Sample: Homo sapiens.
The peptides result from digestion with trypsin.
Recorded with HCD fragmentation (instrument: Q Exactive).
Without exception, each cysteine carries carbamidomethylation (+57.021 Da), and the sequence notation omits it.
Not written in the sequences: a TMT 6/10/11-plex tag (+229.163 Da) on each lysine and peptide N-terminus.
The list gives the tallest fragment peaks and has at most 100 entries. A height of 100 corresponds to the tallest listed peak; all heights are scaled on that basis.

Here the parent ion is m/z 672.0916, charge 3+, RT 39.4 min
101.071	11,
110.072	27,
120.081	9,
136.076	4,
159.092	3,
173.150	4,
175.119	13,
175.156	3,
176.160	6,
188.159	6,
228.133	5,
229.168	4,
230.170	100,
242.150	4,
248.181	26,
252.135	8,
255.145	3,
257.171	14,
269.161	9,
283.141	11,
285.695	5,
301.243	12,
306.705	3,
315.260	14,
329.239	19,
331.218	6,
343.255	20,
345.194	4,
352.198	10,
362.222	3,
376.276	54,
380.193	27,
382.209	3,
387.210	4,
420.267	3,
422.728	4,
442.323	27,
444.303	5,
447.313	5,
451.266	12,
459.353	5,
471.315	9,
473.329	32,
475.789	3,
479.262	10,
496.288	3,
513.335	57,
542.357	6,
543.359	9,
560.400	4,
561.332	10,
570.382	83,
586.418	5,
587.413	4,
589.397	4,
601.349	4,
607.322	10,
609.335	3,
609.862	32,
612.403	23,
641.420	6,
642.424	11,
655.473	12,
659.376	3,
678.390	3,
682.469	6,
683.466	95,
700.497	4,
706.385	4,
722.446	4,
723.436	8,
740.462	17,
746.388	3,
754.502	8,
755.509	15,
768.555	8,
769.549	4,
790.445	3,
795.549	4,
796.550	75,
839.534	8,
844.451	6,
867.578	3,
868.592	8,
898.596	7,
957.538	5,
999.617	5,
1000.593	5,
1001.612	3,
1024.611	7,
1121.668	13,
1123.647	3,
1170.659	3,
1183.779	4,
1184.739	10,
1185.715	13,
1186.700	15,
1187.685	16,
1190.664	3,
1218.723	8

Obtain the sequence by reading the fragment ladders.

The precursor appears at m/z 672.0916 with charge 3+; its neutral mass is 2013.253 Da.

Beginning at water plus a proton (19.018), read the y ions from the C-terminus:
y1 376.276: +357.258 = K(+229.16)
y2 513.335: +137.059 = H
y3 612.403: +99.068 = V
y4 740.462: +128.059 = Q
y5 839.534: +99.072 = V
y7 1024.611: +185.077 = a gap that could be A + N, or G + Q
y8 1121.668: +97.057 = P
y9 1218.723: +97.055 = P
Gap from the last y ion to MH+: 795.54 = an open gap

Start at 1.007 (a proton) and follow the b series from the N-terminus:
b1 329.239: +328.232 = V with the terminal +229.16
b2 442.323: +113.084 = L/I
b3 570.382: +128.059 = Q
b4 683.466: +113.084 = L/I
b5 796.550: +113.084 = L/I

So far the sequence reads VLQLLPP<185.077>VQVHK, with masses in place of the unread parts. Each L may be isoleucine.

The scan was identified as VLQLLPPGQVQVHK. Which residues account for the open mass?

185.077 Da is GQ, whose residues add up to 185.080.
Whole peptide: calculated 2013.250 Da, measured 2013.253.

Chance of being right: 99%
Fragment ions:
y1	376.276
y2	513.335
y2++	257.171
y3	612.403
y3++	306.705
y4	740.462
y5	839.534
y5++	420.267
y7	1024.611
y8	1121.668
y8++	561.332
y9	1218.723
y9++	609.862
b1	329.239
b2	442.323
b3	570.382
b4	683.466
b5	796.550
y4-H2O	722.446
y4-NH3	723.436
y4-NH3++	362.222
y6-NH3++	475.789
y9-NH3++	601.349
a1	301.243
a4	655.473
a5	768.555
int QV	228.133
int LQ	242.150
int PPG	252.135
int PGQ	283.141
int PPGQ	380.193
int PGQV	382.209
int PPGQV	479.262
int PPGQVQ	607.322
int PGQVQV	609.335
Imm-Q	101.071
Imm-H	110.072
intact tag	230.170